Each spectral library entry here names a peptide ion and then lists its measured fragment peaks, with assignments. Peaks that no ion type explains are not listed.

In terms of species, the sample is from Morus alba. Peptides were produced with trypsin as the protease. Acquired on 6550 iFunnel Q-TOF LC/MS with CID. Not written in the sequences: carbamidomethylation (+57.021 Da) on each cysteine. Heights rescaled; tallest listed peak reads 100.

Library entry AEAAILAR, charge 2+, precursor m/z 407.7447
86.096	89	imm. L/I
173.093	42	a2
175.117	17	y1
201.085	65	b2
246.153	12	y2
272.124	37	b3
359.238	13	y3
398.737	31	prec-H2O(2+)
472.325	17	y4
614.395	100	y6
Certainty: 90%
Competing matches: AEAIALAR, 5%